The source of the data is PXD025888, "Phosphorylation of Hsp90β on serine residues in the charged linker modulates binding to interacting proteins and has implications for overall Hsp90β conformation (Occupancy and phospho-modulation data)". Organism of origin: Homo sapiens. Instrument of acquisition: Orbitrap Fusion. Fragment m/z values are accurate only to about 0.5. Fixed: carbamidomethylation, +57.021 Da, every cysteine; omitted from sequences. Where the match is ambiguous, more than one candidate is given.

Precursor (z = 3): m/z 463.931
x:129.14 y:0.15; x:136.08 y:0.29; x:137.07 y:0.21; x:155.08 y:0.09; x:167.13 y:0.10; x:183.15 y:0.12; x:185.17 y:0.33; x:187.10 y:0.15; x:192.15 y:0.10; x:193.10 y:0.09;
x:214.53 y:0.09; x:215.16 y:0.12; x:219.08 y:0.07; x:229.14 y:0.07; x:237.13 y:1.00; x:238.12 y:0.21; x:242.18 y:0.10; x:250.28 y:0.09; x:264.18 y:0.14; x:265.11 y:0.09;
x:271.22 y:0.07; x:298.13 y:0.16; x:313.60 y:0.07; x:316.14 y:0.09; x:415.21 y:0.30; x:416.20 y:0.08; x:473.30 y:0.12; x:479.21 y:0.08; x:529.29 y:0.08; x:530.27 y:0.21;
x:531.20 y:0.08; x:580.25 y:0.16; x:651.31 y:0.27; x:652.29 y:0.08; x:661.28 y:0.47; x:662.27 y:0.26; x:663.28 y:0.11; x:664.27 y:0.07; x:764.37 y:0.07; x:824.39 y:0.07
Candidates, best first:
1) K[Label:13C(6)15N(2)]HGVVPLATYMR[Label:13C(6)15N(4)], 0.99
Modified residues: a heavy SILAC label on K1 and a heavy SILAC label on R12 | Molecular formula: C50[13C]12H102N12[15N]6O15S | Bond coverage: 8 of 11 | Protein: Large ribosomal subunit protein eL21 (RPL21, P46778) | Taxon: Homo sapiens | Precursor neutral mass: 1388.771 Da | Stretches of unproven order: K1-G3
Assigned peaks:
y1: 185.17
Imm-Y: 136.08
y5: 651.31
y9++: 530.27
y4: 580.25
y2-H2O: 298.13
y1-H2O: 167.13
y2: 316.14
b5: 529.29
y5 iso1: 652.29
y3: 479.21
b6++: 313.60
y6: 764.37